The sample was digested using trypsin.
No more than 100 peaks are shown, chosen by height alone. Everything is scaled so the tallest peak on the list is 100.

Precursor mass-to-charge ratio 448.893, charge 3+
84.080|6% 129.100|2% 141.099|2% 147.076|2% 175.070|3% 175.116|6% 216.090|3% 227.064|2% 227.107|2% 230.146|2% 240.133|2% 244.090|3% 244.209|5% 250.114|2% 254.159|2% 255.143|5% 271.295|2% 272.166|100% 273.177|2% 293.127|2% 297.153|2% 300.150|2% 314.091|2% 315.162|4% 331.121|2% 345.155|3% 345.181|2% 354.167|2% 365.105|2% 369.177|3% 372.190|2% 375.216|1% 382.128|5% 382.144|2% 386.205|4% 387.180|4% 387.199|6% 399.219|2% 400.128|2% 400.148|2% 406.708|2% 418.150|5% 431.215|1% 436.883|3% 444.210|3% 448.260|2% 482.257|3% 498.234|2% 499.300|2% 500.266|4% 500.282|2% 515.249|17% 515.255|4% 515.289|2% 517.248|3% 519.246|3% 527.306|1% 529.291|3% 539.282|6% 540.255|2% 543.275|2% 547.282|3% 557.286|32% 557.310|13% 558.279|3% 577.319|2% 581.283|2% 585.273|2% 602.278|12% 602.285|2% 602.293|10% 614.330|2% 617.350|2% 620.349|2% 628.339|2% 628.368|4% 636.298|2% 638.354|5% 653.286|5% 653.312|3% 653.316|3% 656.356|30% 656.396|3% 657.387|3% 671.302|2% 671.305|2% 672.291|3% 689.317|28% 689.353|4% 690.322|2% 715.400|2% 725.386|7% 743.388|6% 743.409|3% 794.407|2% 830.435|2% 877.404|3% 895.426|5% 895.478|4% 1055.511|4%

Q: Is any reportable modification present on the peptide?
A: Modifications to report: none.

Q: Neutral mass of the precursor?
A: Neutral mass = 3 × (m/z − 1.00728) = 1343.657 Da.

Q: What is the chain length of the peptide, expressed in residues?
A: The peptide has 12 residues.

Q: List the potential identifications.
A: KEELGVSSQDPR
Estimated confidence: 99%

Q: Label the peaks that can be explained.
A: K-NH3 immonium at 84.080 | y1 at 175.116 | a2 at 230.146 | b2-H2O at 240.133 | y2-H2O at 254.159 | y2-NH3 at 255.143 | y2 at 272.166 | y5-NH3(2+) at 293.127 | internal SQD at 331.121 | b3-H2O at 369.177 | b7(2+) at 372.190 | b3 at 387.180 | y3 at 387.199 | internal ELGV at 399.219 | b8-H2O(2+) at 406.708 | b4-H2O at 482.257 | y4-NH3 at 498.234 | b4 at 500.266 | y4 at 515.255 | a5 at 529.291 | b5-H2O at 539.282 | b5-NH3 at 540.255 | b5 at 557.286 | y5-NH3 at 585.273 | y5 at 602.293 | b6-H2O at 638.354 | b6 at 656.356 | y6-H2O at 671.305 | y6-NH3 at 672.291 | y6 at 689.317 | y6 13C at 690.322 | b7-H2O at 725.386 | b7 at 743.388 | b8 at 830.435 | b10-H2O at 1055.511

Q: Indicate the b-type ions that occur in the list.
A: b3, b4, b5, b6, b7 and b8.